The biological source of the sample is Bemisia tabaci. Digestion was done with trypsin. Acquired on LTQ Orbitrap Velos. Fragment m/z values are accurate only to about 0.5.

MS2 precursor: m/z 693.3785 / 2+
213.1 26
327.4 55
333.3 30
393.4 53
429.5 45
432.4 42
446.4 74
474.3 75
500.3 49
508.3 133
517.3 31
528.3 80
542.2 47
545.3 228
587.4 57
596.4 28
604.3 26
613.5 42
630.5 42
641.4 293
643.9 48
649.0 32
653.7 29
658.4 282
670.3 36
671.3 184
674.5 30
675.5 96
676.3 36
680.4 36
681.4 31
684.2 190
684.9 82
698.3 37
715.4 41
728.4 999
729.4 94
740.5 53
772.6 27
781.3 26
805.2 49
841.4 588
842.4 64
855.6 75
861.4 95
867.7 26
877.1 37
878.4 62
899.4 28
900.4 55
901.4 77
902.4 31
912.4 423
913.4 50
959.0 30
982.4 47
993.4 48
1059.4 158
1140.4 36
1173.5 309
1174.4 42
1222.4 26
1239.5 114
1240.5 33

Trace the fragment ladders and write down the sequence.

The neutral mass calculated from the precursor m/z 693.3785 and charge 2+ is 1384.742 Da.

y ions read from the C-terminal end; the starting point is water plus a proton (19.018):
y? 508.3: +489.3 = a gap (residues unknown)
y? 671.3: +163.0 = Y
y? 728.4: +57.1 = G
y? 841.4: +113.0 = L/I
y? 912.4: +71.0 = A
y? 1059.4: +147.0 = F
y? 1173.5: +114.1 = N
The whole peptide (MH+) lies 212.2 above the last y ion, matching possibly D + P, or L/I + V (order not shown)

The b series goes from the N-terminus, and its starting value is a proton (1.007):
b2 213.1: +212.1 = possibly D + P, or L/I + V (order not shown)
b4 474.3: +261.2 = possibly F + N, or M(+15.99) + N (order not shown)
b5 545.3: +71.0 = A
b6 658.4: +113.1 = L/I
b7 715.4: +57.0 = G
b8 878.4: +163.0 = Y
b9 993.4: +115.0 = D
b10 1140.4: +147.0 = F
b11 1239.5: +99.1 = V
From the last b ion up to MH+ less water: 128.2 = K/Q

Result: {212.1}NFALGYDFV(K/Q), incomplete where a mass is shown. Mass does not tell L from I, so L stands for either.

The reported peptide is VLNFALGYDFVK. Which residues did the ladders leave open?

The gap of 212.1 is VL, calculated 212.152.
Whole peptide: calculated 1384.739 Da, measured 1384.742.

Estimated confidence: 99%
Explained peaks: [(728.4, "y6"), (841.4, "y7"), (912.4, "y8"), (1173.5, "y10"), (641.4, "b6-NH3"), (658.4, "b6"), (545.3, "b5"), (684.2, "prec-H2O^2"), (671.3, "y5"), (1059.4, "y9"), (508.3, "y4"), (1239.5, "b11"), (861.4, "b8-NH3"), (729.4, "y6 M+1"), (528.3, "b5-NH3"), (474.3, "b4"), (842.4, "y7 M+1"), (878.4, "b8"), (587.4, "y10^2"), (913.4, "y8 M+1"), (643.9, "y11^2"), (993.4, "b9"), (1174.4, "y10 M+1"), (715.4, "b7"), (698.3, "b7-NH3"), (1140.4, "b10"), (1240.5, "b11 M+1"), (517.3, "a5"), (213.1, "b2")]